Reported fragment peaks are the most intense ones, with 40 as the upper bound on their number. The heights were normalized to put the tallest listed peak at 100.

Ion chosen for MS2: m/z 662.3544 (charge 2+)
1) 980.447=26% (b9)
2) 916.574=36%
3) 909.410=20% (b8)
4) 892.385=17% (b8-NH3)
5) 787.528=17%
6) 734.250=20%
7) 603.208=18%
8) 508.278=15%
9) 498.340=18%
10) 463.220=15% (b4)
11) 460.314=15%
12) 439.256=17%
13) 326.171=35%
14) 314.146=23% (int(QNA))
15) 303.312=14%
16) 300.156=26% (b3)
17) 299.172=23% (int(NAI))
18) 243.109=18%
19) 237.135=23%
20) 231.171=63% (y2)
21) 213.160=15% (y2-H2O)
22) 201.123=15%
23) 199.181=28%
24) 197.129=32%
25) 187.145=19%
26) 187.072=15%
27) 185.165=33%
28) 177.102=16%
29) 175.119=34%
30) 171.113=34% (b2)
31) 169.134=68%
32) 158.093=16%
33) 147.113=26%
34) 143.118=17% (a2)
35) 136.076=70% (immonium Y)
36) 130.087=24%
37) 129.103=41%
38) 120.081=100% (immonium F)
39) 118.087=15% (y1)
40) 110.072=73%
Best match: LGEYGFQNAILV, probability 50%; alternatively LGEYGFQNALIV, probability 50%
These differ only by I and L, which have the same mass.
Precursor neutral mass: 1322.694 Da

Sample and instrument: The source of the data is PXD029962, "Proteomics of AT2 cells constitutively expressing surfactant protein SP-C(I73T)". Organism(s): Mus musculus. Peptides were generated by digestion with trypsin. Instrument: Q Exactive HF; fragmentation: HCD.